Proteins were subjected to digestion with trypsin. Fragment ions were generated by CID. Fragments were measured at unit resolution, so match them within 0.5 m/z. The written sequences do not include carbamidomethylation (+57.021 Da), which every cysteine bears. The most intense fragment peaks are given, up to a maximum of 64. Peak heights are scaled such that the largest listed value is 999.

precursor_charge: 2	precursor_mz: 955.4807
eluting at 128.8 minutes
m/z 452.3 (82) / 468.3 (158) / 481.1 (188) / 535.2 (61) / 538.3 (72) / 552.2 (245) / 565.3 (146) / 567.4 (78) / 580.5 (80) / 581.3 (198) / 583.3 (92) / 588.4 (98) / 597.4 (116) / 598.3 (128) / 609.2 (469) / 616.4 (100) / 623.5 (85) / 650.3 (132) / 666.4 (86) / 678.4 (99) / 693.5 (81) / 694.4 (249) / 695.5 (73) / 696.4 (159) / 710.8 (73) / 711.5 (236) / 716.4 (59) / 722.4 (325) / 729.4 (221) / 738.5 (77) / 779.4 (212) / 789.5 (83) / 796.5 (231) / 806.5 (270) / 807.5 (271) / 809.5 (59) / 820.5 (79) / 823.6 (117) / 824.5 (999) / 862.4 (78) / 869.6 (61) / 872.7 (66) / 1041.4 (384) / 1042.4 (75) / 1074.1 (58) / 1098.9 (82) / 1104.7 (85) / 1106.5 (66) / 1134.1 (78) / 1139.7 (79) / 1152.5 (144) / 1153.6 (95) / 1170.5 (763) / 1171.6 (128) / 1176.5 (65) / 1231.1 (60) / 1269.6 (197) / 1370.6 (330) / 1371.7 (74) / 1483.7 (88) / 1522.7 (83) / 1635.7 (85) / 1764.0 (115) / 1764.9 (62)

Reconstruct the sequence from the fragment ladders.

A precursor at m/z 955.4807 with charge 2+ means a neutral mass of 1908.947 Da.

y-ion ladder, read starting at the C-terminus, from H2O plus a proton (19.018):
y 535.2: +516.2 = an open gap
y 650.3: +115.1 = D
y 779.4: +129.1 = E
y 1041.4: +262.0 = a gap that fits D + F, or D + M(+15.99), or M + M, or V + Y (order open)
y 1170.5: +129.1 = E
y 1269.6: +99.1 = V
y 1370.6: +101.0 = T
y 1483.7: +113.1 = L/I
The whole peptide (MH+) lies 426.3 above the last y ion, matching an open gap

Starting from a proton (1.007), the b series reads from the N-terminus:
b 869.6: +868.6 = an open gap
b 1522.7: +653.1 = an open gap
b 1635.7: +113.0 = L/I
b 1764.0: +128.3 = K/Q
Subtract the last b ion from the whole peptide (MH+, less water): 127.9 = K/Q

The complement of y 535.2 lies 146.9 from b 1522.7: a mass that would fit F, or M(+15.99)

Result: <gap 426.3>LTVE<gap 262.0>ED<gap 146.9>L(K/Q)(K/Q), incomplete where a mass is shown. Any L could be I.

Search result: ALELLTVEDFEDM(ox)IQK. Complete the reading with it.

Gap 426.3 -> ALEL (426.248)
Gap 262.0 -> DF (262.095)
Gap 146.9 -> M(ox) (147.035)
Total: 1908.939 Da calculated, 1908.947 Da from the precursor.

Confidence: confident, 99%
Fragment annotation: y9 1170.5, y8 1041.4, y11 1370.6, b7-H2O 722.4, y6 779.4, y10 1269.6, y9-H2O 1152.5, y5 650.3, y9 iso1 1171.6, b15 1764.0, y9-H2O iso1 1153.6, y12 1483.7, b6-H2O 623.5, b14 1635.7, b13 1522.7, y8 iso1 1042.4, y11 iso1 1371.7, b15 iso1 1764.9, b8 869.6, y4 535.2